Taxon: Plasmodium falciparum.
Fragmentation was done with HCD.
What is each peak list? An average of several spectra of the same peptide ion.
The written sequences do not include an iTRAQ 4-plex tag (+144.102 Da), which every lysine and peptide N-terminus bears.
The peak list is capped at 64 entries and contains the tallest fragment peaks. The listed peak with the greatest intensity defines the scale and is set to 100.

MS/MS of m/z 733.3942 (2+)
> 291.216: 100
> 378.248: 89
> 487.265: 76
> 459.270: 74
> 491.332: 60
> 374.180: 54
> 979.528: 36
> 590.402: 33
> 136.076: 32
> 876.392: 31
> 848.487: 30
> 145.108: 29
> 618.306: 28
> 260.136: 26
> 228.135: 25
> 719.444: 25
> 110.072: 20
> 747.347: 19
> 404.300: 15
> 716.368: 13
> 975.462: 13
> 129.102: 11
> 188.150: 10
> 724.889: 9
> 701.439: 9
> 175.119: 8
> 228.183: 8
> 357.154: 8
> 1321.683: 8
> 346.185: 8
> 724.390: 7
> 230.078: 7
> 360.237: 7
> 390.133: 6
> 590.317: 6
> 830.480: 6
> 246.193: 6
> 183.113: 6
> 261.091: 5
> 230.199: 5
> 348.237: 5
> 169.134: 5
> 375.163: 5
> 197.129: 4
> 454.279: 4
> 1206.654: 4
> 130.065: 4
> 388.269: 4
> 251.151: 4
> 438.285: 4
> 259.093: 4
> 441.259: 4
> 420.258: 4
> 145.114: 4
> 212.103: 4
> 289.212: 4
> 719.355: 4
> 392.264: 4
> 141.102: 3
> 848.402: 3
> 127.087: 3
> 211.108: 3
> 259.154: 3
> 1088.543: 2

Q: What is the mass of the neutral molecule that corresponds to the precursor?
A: Taking the proton mass 1.00728 off the m/z and then multiplying by 2 gives 1464.774 Da.

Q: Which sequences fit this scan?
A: {"DNIMEEVLSK": "99%"}

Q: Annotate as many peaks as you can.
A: y1 = 291.216, y2 = 378.248, y3 = 491.332, y4 = 590.402, y5 = 719.444, y6 = 848.487, y7 = 979.528, y9 = 1206.654, b1 = 260.136, b2 = 374.180, b3 = 487.265, b4 = 618.306, b5 = 747.347, b6 = 876.392, b7 = 975.462, b8 = 1088.543, y2-H2O = 360.237, y5-H2O = 701.439, y6-H2O = 830.480, b2-NH3 = 357.154, a2 = 346.185, a3 = 459.270, a4 = 590.317, a5 = 719.355, a6 = 848.402, precursor-H2O++ = 724.390, precursor-NH3++ = 724.889, NI internal = 228.135, EE internal = 259.093, ME internal = 261.091, MEE internal = 390.133, cleaved tag = 145.108

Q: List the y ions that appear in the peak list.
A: y1, y2, y3, y4, y5, y6, y7 and y9.

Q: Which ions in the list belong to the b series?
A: b1, b2, b3, b4, b5, b6, b7 and b8.